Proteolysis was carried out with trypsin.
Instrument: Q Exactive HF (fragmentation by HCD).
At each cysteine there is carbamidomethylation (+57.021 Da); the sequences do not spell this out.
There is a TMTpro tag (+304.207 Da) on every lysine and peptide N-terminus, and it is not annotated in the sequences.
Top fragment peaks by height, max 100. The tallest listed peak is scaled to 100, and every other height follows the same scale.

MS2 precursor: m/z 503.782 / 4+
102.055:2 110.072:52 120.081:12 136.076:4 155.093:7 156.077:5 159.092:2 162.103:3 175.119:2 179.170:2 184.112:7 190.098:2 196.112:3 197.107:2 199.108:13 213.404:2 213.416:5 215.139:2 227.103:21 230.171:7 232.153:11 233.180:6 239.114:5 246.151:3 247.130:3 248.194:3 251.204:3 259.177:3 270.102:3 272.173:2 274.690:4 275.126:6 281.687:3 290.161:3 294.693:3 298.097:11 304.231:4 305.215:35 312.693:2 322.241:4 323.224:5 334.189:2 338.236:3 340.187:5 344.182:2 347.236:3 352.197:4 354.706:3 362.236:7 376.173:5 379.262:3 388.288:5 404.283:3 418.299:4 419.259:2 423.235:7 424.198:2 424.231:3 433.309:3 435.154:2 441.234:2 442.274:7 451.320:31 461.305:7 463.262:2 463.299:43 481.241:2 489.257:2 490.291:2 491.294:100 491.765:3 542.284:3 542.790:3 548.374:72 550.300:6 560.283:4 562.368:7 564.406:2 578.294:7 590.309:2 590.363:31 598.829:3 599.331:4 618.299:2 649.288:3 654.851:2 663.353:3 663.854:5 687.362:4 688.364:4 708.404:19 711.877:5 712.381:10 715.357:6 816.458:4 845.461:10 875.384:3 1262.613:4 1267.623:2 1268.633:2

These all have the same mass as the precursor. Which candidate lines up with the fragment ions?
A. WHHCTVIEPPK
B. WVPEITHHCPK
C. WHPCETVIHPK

Answer B: WVPEITHHCPK. Matches among the b and y ions: 4 for A, 15 for B and 4 for C.

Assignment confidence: 99%
Fragment annotation:
102.055,imm E
110.072,imm H
159.092,imm W
199.108,internal-PE-CO
215.139,internal-IT
227.103,internal-PE
239.114,internal-TH
247.130,internal-HH-CO
270.102,internal-HC-CO
274.690,y(2)++
275.126,internal-HH
298.097,internal-HC
305.215,tag ion
334.189,internal-ITH-H2O
340.187,internal-PEI
344.182,internal-EIT
352.197,internal-ITH
354.706,y(3)++
376.173,internal-THH
423.235,y(4)++
433.309,y(1)-H2O
435.154,internal-HHC
441.234,internal-PEIT
451.320,y(1)
463.299,a(1)
481.241,internal-EITH
489.257,internal-ITHH
491.294,b(1)
491.765,y(5)++
542.284,y(6)++
542.790,y(6)++ isotope
548.374,y(2)
562.368,a(2)
578.294,internal-PEITH
590.363,b(2)
598.829,y(7)++
663.353,y(8)++
708.404,y(3)
711.877,y(9)++
715.357,internal-PEITHH
816.458,b(4)
845.461,y(4)